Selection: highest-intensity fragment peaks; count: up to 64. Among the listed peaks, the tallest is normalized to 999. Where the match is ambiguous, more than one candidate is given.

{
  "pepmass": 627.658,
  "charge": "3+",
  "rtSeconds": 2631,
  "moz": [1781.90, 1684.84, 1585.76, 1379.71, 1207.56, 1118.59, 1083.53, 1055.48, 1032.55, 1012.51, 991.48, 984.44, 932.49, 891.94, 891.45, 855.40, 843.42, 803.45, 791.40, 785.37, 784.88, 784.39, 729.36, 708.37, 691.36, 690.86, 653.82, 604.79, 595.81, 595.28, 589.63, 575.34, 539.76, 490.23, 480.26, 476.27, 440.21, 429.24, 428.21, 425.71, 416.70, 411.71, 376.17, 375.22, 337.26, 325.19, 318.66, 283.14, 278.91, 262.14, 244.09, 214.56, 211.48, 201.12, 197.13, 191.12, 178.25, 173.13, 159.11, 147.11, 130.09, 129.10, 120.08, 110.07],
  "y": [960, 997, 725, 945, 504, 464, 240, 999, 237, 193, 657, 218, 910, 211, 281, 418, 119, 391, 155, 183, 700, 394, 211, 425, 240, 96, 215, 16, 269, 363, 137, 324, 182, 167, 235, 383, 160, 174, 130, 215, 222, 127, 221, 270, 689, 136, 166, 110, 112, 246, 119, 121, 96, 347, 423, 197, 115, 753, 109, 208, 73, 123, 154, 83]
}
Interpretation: VPVQDSHSVEIDVTLDK
Confidence in the match: almost certain, 99%
Other candidates: none
Modifications: none
Molecular formula: C81H133N21O30
Calculated monoisotopic mass: 1879.9527 Da
Share of listed intensity explained: 53%
Stretches of unproven order: D5-H7, I11-D12
Identified fragments: 147.11 [y1], 262.14 [y2], 375.22 [y3], 476.27 [y4], 575.34 [y5], 803.45 [y7], 932.49 [y8], 1118.59 [y10], 729.36 [y13^2], 1585.76 [y14], 1684.84 [y15], 1781.90 [y16], 891.45 [y16^2], 197.13 [b2], 425.71 [b8^2], 539.76 [b10^2], 653.82 [b12^2], 129.10 [y1-H2O], 130.09 [y1-NH3], 784.39 [y14-H2O^2], 784.88 [y14-NH3^2], 416.70 [b8-H2O^2], 173.13 [VT-CO internal], 201.12 [VT internal], 244.09 [QD internal], 325.19 [PVQ internal], 429.24 [SVEI internal], 440.21 [PVQD internal], 110.07 [immonium H]

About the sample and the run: Organism of origin: Staphylococcus aureus. The digest was prepared with trypsin. Instrument for these spectra: Orbitrap Fusion Lumos.